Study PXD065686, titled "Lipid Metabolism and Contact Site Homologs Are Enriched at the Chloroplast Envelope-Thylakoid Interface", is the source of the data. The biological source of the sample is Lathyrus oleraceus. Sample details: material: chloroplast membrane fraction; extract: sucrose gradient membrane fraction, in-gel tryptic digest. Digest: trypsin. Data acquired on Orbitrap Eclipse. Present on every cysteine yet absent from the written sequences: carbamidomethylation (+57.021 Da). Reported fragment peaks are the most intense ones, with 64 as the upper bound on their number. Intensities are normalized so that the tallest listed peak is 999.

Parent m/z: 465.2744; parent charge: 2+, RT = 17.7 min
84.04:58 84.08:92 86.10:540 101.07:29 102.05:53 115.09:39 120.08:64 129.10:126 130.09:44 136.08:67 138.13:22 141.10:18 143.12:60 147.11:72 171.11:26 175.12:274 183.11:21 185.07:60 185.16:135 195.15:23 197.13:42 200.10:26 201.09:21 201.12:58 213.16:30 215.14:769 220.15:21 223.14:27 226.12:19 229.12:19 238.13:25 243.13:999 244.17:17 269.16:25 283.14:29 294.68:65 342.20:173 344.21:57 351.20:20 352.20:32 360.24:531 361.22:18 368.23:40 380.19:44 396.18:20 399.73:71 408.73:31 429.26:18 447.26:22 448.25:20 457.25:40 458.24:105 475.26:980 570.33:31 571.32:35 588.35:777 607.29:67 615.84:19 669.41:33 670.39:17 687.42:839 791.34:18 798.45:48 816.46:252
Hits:
* LEVIN(deam)GKR | 98%
Elemental formula: C40H72N12O13; Monoisotopic mass: 928.5342 Da; Share of listed intensity explained: 84%; Cleavages seen: 6 of 7; Source protein: Nuclear transport factor 2 domain-containing protein (KIW84_035797, A0A9D4Y338)
Fragment matches:
* 243.13 = b(2)
* 475.26 = y(4)
* 687.42 = y(6)
* 588.35 = y(5)
* 215.14 = a(2)
* 86.10 = imm. L/I
* 360.24 = y(3)
* 175.12 = y(1)
* 816.46 = y(7)
* 342.20 = b(3)
* 185.16 = internal-VI-CO
* 458.24 = y(4)-NH3
* 84.08 = imm. K-NH3
* 399.73 = y(7)-H2O 2+
* 294.68 = y(5) 2+
* 201.12 = internal-EV-CO
* 84.04 = imm. E-H2O
* 344.21 = y(6) 2+
* 102.05 = imm. E
* 798.45 = y(7)-H2O
* 457.25 = y(4)-H2O
* 571.32 = y(5)-NH3
* 408.73 = y(7) 2+
* 213.16 = internal-VI
* 238.13 = y(4) 2+
* 229.12 = internal-EV
* 670.39 = y(6)-NH3